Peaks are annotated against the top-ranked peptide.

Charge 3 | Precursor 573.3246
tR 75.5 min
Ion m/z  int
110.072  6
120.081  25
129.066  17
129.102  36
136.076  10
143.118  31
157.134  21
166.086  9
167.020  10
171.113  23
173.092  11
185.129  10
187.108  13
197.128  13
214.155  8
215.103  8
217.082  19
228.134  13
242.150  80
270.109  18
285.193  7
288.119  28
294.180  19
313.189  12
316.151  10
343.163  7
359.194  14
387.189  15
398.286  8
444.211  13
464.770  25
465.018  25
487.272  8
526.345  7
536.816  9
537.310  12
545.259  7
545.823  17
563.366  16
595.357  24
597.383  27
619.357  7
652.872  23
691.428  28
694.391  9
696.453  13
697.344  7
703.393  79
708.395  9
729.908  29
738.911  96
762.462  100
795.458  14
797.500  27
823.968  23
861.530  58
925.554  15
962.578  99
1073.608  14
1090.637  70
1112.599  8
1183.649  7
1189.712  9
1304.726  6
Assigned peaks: 166.086 y1 +F; 294.180 y2 +K; 563.366 y4 +RL; 691.428 y5 +Q; 762.462 y6 +A; 861.530 y7 +V; 962.578 y8 +T; 1090.637 y9 +Q; 545.823 y9++; 1189.712 y10 +V; 595.357 y10++; 1304.726 y11 +D; 652.872 y11++; 703.393 y12++ +T; 738.911 y13++ +A; 795.458 y14++ +L; 823.968 y15++ +G; 129.066 b2 +AG; 242.150 b3 +L; 313.189 b4 +A; 1073.608 y9-NH3; 536.816 y9-H2O++; 537.310 y9-NH3++; 694.391 y12-H2O++; 729.908 y13-H2O++; 214.155 a3; 285.193 a4; 143.118 int(GL-CO); 157.134 int(LA-CO); 171.113 int(GL); 173.092 int(AT); 185.129 int(LA); 187.108 int(DV-CO); 215.103 int(DV); 217.082 int(TD); 228.134 int(VQ); 270.109 int(ATD-H2O); 288.119 int(ATD); 316.151 int(TDV); 343.163 int(DVQ); 387.189 int(ATDV); 398.286 int(RLK); 444.211 int(TDVQ); 526.345 int(QRLK); 120.081 immonium F
Possible sequences:
  AGLATDVQTVAQRLKF - very strong, 99%
PTMs: none; Calculated monoisotopic mass: 1716.9523 Da; Precursor error: -0.2 ppm; Backbone bonds with an ion: 14 of 15; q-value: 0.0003; Neutral mass: 1716.952 Da

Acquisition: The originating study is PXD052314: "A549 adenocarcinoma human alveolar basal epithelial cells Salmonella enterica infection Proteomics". The study covers Escherichia coli and Homo sapiens. Sample conditions: strain: A549; material: cells. Measurement was carried out with no protease digestion. MS/MS on Orbitrap Exploris 480, fragmentation by HCD.